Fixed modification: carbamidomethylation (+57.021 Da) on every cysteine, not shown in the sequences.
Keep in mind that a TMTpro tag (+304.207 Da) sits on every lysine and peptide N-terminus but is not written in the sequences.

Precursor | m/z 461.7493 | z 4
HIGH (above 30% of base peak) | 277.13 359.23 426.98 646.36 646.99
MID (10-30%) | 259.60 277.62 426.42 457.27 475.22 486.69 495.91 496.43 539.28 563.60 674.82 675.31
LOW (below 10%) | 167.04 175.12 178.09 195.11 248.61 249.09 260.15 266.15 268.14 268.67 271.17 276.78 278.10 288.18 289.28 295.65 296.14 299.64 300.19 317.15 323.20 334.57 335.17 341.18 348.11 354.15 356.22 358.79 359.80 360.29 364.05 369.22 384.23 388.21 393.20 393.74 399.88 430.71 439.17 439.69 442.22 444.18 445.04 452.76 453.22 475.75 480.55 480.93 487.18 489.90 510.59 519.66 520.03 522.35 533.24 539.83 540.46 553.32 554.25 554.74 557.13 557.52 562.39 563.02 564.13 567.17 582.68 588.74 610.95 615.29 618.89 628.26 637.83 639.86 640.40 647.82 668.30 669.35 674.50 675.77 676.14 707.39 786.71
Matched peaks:
- y1, 175.12
- y2, 288.18
- y3, 359.23
- y4, 496.43
- y4(2+), 248.61
- y5, 553.32
- y5(2+), 277.13
- y6, 668.30
- b5(2+), 475.22
- b6(2+), 539.28
- b8(2+), 646.36
- b9(2+), 674.82
- a2, 562.39
- parent-18(4+), 457.27
- y6 13C, 669.35
Leading candidate: ERFPDQVDGHALR (0.99)
Monoisotopic mass: 1842.9661 Da | Mass error: +1.1 ppm | Backbone bonds with an ion: 8 of 12 | Source protein: NAD-specific glutamate dehydrogenase, large form (KY5_3163c, A0A291Q8Z4) | Position in protein: 1351-1363 | Organism: Streptomyces formicae | Order not shown by the fragments: E1-D5

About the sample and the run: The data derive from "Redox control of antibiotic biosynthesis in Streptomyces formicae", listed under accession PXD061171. The biological material was derived from Streptomyces formicae. The sample: material: whole-cell biomass; medium: SFM agar; time: 5 days growth. The protease used was trypsin. Fragmentation by CID; spectra measured on Orbitrap Eclipse. Low-resolution MS/MS; allow 0.5 m/z on fragment masses.